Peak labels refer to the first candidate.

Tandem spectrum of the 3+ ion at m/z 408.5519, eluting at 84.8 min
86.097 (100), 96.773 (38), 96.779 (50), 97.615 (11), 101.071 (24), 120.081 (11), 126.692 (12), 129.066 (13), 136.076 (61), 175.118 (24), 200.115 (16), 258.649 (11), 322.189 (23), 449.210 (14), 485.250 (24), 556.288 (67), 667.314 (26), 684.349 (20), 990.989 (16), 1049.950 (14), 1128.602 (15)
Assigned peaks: immonium L/I at 86.097; immonium Q at 101.071; immonium F at 120.081; immonium Y at 136.076; y1 at 175.118; y2 at 322.189; y3 at 485.250; y4 at 556.288; y5-NH3 at 667.314; y5 at 684.349
Sequence: VETPLQAYFR [99%]
Modified residues: none; Molecular formula: C57H86N14O16; Precursor mass error: -0.6 ppm; Matched intensity: 64%; Bond coverage: 5 of 9; Observed mass: 1222.634 Da; Stretches of unproven order: V1-L5

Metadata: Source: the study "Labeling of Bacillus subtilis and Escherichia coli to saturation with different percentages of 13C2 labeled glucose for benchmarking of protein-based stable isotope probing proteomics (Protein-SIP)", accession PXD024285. The study covers Escherichia coli and Bacillus subtilis subsp. subtilis 6051-HGW. Digestion: trypsin. Instrument: Q Exactive Plus, HCD.